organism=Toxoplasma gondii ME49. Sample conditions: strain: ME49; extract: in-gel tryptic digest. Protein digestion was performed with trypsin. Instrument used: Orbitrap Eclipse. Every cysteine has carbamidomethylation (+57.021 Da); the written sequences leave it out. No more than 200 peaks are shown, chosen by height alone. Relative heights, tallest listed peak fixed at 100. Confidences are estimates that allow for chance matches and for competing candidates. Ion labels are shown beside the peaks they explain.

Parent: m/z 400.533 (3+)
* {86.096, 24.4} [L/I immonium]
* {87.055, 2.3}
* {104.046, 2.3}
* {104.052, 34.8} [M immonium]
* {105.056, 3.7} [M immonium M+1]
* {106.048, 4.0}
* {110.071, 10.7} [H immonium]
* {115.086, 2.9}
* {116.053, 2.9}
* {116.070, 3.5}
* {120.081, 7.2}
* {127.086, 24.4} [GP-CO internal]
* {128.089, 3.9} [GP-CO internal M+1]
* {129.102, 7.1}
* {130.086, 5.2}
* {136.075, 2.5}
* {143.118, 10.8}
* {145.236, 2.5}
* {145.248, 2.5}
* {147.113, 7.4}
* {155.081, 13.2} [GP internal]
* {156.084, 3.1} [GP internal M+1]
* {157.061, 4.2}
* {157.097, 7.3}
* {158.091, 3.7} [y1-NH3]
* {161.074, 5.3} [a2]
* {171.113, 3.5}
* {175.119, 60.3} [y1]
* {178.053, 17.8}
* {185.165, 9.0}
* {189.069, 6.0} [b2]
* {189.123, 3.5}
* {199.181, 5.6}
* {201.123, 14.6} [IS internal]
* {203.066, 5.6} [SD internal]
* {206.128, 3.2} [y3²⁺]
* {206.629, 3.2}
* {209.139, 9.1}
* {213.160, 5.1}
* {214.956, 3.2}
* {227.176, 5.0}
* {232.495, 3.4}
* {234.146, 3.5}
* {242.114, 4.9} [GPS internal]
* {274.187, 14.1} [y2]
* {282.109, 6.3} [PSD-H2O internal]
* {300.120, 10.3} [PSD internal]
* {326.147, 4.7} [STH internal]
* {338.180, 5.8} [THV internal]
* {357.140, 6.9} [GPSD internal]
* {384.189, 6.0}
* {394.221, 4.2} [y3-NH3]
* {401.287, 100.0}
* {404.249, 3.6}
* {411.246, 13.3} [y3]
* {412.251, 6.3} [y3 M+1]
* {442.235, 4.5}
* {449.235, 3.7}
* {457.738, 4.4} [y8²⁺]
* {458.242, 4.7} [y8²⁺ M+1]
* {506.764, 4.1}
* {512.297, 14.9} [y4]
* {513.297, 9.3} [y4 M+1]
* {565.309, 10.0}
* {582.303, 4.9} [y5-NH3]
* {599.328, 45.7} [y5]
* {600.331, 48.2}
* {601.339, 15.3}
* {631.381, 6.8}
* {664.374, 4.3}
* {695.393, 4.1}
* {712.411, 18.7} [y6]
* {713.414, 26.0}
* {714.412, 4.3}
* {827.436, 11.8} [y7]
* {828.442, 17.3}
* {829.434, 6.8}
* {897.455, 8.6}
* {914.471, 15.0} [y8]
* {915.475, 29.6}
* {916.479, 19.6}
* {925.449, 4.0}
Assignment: MGPSDISTHVR
Certainty: 0.99
Lower-ranked matches: none
PTMs: none
Elemental formula: C49H82N16O17S
Calculated monoisotopic mass: 1198.5765 Da
Share of listed intensity explained: 47%
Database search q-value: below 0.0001
Protein's organism: Toxoplasma gondii
Precursor neutral mass: 1198.577 Da